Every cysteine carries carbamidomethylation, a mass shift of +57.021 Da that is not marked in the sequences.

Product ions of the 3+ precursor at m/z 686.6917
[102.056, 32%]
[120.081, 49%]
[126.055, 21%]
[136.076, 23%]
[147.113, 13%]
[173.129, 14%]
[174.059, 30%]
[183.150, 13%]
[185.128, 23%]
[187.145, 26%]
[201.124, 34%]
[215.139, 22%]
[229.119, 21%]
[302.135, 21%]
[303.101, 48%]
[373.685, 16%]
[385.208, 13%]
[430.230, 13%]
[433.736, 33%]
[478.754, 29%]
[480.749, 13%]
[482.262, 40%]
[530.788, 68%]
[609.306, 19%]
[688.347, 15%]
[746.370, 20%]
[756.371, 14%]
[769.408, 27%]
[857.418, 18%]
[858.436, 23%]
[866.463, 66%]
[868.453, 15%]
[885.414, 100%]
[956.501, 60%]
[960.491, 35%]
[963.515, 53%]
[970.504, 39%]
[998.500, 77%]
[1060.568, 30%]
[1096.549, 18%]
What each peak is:
- y1 +K, 147.113
- y7, 769.408
- y7(2+), 385.208
- y8 +P, 866.463
- y8(2+), 433.736
- y9 +P, 963.515
- y9(2+), 482.262
- y10 +P, 1060.568
- y10(2+), 530.788
- b6, 756.371
- b7 +E, 885.414
- b8 +L, 998.500
- a7, 857.418
- a8, 970.504
- int VE-28, 201.124
- int VE, 229.119
- E immonium, 102.056
Candidate peptides:
  LRPMEEELPPPPAEPVEK (0.90)
Modifications: none
Calculated mass: 2057.0503 Da
Error: +1.4 ppm
Explained intensity: 55%
Cleavages seen: 7 of 17
Residues the ladder does not order: L1-E6, P12-E17

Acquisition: Organism of origin: Homo sapiens. Sample details: material: cultured cells; method: SILAC triplex (light, medium, heavy), Q Exactive HCD DDA; mixed cell types: embryonic stem cells, embryonic stem cell-derived MSC, bone marrow-derived MSC; extract: cytosolic protein fraction; fraction: 1. Fragmented using HCD.